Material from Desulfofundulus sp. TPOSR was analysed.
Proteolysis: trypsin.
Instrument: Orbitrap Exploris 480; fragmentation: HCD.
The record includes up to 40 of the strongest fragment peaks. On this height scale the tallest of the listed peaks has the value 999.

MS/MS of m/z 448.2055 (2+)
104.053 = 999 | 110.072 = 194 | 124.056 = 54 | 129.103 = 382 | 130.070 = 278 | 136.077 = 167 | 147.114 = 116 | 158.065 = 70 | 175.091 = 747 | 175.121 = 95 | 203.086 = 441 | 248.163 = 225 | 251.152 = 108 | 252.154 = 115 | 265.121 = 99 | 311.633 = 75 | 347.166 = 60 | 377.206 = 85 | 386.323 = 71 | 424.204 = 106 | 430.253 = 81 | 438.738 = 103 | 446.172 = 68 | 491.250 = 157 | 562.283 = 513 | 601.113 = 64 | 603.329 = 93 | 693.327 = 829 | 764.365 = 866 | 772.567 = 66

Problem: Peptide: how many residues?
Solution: It has 8 residues.

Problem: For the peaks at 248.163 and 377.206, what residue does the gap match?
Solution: It works out to 129.043, which fits glutamate (E) (residue mass 129.043).

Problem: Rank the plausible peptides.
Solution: MAMANETK
ID confidence: confident, 99%

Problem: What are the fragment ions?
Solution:
104.053  immonium M
129.103  y1-H2O
147.114  y1
175.091  a2
203.086  b2
248.163  y2
347.166  y6²⁺
377.206  y3
446.172  int MANE
491.250  y4
562.283  y5
693.327  y6
764.365  y7

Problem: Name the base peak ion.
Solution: The peak at m/z 104.053 is assigned to immonium M, which represents the immonium ion of methionine.

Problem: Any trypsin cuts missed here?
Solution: The peptide contains none.